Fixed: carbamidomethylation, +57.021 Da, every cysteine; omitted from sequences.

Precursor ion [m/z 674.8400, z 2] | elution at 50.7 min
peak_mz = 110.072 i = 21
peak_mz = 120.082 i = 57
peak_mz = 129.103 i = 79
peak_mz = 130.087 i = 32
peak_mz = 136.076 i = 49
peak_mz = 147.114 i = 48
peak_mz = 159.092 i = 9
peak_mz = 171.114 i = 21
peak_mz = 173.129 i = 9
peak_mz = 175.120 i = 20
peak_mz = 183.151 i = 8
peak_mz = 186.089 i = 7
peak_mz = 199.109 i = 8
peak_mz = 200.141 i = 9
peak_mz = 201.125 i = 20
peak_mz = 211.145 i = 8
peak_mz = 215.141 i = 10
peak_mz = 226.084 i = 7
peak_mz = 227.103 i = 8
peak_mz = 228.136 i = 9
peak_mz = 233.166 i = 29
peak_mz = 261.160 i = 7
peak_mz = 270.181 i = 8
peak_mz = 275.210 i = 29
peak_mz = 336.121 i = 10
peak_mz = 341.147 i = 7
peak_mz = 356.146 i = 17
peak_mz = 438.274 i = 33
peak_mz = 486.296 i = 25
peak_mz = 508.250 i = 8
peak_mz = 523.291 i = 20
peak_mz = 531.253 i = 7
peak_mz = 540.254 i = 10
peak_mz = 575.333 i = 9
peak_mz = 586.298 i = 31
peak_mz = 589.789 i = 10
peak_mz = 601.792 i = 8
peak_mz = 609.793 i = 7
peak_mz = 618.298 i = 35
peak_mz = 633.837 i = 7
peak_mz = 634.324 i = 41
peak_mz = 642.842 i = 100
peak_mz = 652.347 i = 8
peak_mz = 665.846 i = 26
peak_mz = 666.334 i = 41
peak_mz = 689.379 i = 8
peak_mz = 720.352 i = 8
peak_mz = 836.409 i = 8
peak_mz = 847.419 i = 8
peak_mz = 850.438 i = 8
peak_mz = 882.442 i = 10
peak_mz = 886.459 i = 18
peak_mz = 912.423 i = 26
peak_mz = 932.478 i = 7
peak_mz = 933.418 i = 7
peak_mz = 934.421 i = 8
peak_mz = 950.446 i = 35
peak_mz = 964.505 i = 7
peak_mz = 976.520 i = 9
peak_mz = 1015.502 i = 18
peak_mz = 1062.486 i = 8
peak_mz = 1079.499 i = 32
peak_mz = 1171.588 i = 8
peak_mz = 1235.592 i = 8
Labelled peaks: 147.114 is y1 +K, 275.210 is y2 +K, 438.274 is y3 +Y, 575.333 is y4 +H, 689.379 is y5 +N, 836.409 is y6 +M(ox), 1079.499 is y8 +EN, 540.254 is y8²⁺, 589.789 is y9²⁺ +V, 1235.592 is y10 +G, 618.298 is y10²⁺, 171.114 is b2 +LG, 270.181 is b3 +V, 601.792 is b10²⁺, 129.103 is y1-H2O, 130.087 is y1-NH3, 886.459 is y7-CH4SO, 1015.502 is y8-CH4SO, 508.250 is y8-CH4SO²⁺, 531.253 is y8-H2O²⁺, 1171.588 is y10-CH4SO, 586.298 is y10-CH4SO²⁺, 642.842 is precursor-CH4SO²⁺, 666.334 is precursor-NH3²⁺, 110.072 is imm(H), 136.076 is imm(Y)
Match: LGVENM(ox)NHYKK
Match confidence: 99%
Modifications: oxidation on M6 | Share of listed intensity explained: 56% | Bond coverage: 9 of 10 | Protein: Tyrosine-protein phosphatase non-receptor type 9 (PTPN9, P43378) | Location: 434-444 | Species: Homo sapiens | Neutral mass: 1347.665 Da | Stretches of unproven order: E4-N5

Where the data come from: This one is from Homo sapiens. Tandem mass spectra were obtained by HCD.